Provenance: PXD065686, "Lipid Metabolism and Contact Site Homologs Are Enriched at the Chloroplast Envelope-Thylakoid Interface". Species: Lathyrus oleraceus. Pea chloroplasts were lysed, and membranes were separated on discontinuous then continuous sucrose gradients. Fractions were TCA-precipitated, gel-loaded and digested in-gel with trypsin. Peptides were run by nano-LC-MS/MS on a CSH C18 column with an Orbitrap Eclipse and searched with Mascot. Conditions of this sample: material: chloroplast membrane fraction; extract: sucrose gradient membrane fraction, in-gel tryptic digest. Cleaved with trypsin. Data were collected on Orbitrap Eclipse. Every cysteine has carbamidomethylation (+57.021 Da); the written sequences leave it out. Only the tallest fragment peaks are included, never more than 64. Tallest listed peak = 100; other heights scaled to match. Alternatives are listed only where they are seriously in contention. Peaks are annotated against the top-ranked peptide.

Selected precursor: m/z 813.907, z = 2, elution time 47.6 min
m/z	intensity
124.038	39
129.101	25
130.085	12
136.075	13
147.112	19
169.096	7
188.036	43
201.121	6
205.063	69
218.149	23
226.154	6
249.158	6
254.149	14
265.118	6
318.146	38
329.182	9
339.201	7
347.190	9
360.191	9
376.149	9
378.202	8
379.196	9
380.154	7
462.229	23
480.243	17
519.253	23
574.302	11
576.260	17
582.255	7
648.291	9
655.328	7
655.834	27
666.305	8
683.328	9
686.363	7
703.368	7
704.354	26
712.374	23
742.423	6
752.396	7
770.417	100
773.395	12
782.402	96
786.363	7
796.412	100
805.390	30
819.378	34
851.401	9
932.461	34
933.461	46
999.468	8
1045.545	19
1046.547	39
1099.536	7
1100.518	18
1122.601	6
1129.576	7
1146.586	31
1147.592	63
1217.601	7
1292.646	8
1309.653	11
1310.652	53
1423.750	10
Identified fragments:
ion	m/z
y1 +K	147.11
y2 +A	218.15
y3 +E	347.19
y5 +ND	576.26
y6 +K	704.35
y7 +D	819.38
y8 +L	932.46
y9 +L	1045.55
y10 +T	1146.59
y11 +Y	1309.65
y11++	655.33
b2 +GM[Oxidation]	205.06
b3 +I	318.15
b5 +YT	582.26
y1-H2O	129.10
y1-NH3	130.09
y2-NH3	201.12
y3-H2O	329.18
b3-CH4SO	254.15
precursor-NH3++	805.39
internal-IYT-H2O	360.19
internal-IYT	378.20
imm. Y	136.08
Interpretation: GM[Oxidation]IYTLLDKNDEAK (very strong)
Chemical formula: C70H115N17O25S | Monoisotopic mass: 1625.7971 Da | Observed mass: 1625.799 Da | Order not fixed by the main ion series: G1-M2, N10-D11